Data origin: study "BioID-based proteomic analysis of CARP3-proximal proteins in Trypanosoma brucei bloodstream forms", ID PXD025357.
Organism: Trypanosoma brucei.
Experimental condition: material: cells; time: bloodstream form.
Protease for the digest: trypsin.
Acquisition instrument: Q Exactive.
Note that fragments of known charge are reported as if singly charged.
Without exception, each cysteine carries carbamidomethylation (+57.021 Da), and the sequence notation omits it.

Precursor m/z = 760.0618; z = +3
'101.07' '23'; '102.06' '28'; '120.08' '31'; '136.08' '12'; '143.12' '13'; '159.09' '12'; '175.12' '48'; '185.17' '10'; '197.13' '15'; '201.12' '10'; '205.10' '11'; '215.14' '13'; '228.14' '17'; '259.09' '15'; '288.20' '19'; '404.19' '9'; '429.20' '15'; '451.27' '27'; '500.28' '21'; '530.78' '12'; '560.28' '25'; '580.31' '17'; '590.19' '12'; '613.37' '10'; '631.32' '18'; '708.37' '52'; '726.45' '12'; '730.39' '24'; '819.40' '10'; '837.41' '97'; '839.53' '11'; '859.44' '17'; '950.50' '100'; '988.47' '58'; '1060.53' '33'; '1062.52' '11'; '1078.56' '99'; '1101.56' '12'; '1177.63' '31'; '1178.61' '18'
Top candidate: FGAQGVAVEEIVQLEQEYLR [very high]
Mods: none; Precursor error: -0.2 ppm; Explained intensity: 80%; Bonds covered: 16 of 19; Protein match: Ubiquitin carboxyl-terminal hydrolase (Tb11.02.2800, Q385Q4); Location: 21-40; Species: Trypanosoma brucei
Peak annotations:
'101.07' '23' <immonium Q>; '102.06' '28' <immonium E>; '120.08' '31' <immonium F>; '136.08' '12' <immonium Y>; '143.12' '13' <n/a>; '159.09' '12' <n/a>; '175.12' '48' <y1>; '185.17' '10' <n/a>; '197.13' '15' <n/a>; '201.12' '10' <n/a>; '205.10' '11' <b2>; '215.14' '13' <n/a>; '228.14' '17' <internal-VQ>; '259.09' '15' <internal-EE>; '288.20' '19' <y2>; '404.19' '9' <b4>; '429.20' '15' <internal-AVEE>; '451.27' '27' <y3>; '500.28' '21' <n/a>; '530.78' '12' <y8-H2O^2+>; '560.28' '25' <b6>; '580.31' '17' <y4>; '590.19' '12' <n/a>; '613.37' '10' <n/a>; '631.32' '18' <b7>; '708.37' '52' <y5>; '726.45' '12' <n/a>; '730.39' '24' <b8>; '819.40' '10' <y6-H2O>; '837.41' '97' <y6>; '839.53' '11' <n/a>; '859.44' '17' <b9>; '950.50' '100' <y7>; '988.47' '58' <b10>; '1060.53' '33' <n/a>; '1062.52' '11' <n/a>; '1078.56' '99' <y8>; '1101.56' '12' <b11>; '1177.63' '31' <y9>; '1178.61' '18' <n/a>